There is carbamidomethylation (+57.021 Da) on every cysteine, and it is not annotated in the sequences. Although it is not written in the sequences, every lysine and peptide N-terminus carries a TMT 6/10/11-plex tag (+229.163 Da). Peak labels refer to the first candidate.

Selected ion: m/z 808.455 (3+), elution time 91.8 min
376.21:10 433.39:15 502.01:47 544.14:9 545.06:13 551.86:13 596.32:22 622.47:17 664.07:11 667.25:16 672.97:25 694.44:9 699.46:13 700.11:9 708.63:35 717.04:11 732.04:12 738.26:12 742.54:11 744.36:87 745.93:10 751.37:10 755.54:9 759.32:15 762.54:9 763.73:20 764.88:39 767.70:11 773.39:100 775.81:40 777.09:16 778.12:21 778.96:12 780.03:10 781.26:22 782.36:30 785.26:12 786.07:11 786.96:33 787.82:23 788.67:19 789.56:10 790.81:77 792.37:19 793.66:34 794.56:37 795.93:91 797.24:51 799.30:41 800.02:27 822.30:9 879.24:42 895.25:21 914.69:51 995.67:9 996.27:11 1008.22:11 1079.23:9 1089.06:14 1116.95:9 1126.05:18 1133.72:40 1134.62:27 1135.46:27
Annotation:
376.21: y1 +K
596.32: y3 +YG
667.25: y4 +A
781.26: y5 +N
895.25: y6 +N
622.47: b7²⁺
672.97: b8²⁺ +T
708.63: b9²⁺ +A
764.88: b10²⁺ +L
879.24: b12²⁺ +NN
914.69: b13²⁺ +A
996.27: b14²⁺ +Y
502.01: a3 or b5²⁺
Proposed peptides:
  NGEKDIQTALNNAYGK - 99%
Share of listed intensity explained: 23%; Cleavages seen: 9 of 15

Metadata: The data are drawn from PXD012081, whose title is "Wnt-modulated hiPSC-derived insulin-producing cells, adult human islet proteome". Taxonomy: Homo sapiens. Digestion: trypsin. For these measurements the instrument was Orbitrap Fusion and fragmentation was done by CID. Fragment masses are of low resolution, good to about 0.5 m/z.